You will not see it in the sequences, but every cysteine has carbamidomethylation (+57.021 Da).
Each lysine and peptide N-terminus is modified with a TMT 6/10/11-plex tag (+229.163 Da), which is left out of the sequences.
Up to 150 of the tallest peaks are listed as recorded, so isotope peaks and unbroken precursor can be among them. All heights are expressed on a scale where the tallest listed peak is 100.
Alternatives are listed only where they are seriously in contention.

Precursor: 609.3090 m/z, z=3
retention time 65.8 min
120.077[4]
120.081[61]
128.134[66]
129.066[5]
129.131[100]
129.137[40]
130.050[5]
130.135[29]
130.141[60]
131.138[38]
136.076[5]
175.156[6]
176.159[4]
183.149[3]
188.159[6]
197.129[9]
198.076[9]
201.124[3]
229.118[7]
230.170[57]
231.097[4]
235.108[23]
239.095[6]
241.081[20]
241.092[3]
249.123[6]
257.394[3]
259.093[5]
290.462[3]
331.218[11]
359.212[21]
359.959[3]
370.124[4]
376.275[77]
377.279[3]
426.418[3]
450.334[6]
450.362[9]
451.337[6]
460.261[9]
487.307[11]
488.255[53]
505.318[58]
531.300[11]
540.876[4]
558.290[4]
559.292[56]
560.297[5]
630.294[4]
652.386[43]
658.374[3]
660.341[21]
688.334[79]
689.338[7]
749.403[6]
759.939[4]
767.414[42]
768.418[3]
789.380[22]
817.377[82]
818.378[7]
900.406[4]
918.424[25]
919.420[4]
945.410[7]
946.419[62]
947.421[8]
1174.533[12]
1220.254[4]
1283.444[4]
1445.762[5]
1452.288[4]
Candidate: EEAEEEIDFEK [0.99]
Mods: only the fixed ones
Formula: C74[13C]8H126N14[15N]2O30
Precursor mass error: +0.9 ppm
Matched intensity: 87%
Backbone bonds with an ion: 10 of 10
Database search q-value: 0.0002
Protein: Superkiller complex protein 2 (SKIC2, Q15477)
Protein positions: 171-181
Residues the ladder does not order: none
Peak assignments:
  376.275 y1
  505.318 y2
  652.386 y3
  767.414 y4
  359.212 b1
  488.255 b2
  559.292 b3
  688.334 b4
  817.377 b5
  946.419 b6
  1174.533 b8
  487.307 y2-H2O
  749.403 y4-H2O
  331.218 a1
  460.261 a2
  531.300 a3
  660.341 a4
  789.380 a5
  918.424 a6
  201.124 internal-ID-CO
  229.118 internal-ID
  231.097 internal-EE-CO
  241.081 internal-EE-H2O
  259.093 internal-EE
  120.081 imm. F
  230.170 cleaved tag
  128.134 reporter
  129.131 reporter
  129.137 reporter
  130.135 reporter
  130.141 reporter
  131.138 reporter
  377.279 y1 M+1
  560.297 b3 M+1
  689.338 b4 M+1
  768.418 y4 M+1
  818.378 b5 M+1
  919.420 a6 M+1
  947.421 b6 M+1

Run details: The material is from Homo sapiens. The sample: material: biliary tract cancer cells; strain: KKU-100; time: 30 min; extract: Fe(III)-IMAC phosphopeptide enrichment. The peptides result from digestion with trypsin. Note that the instrument was Q Exactive.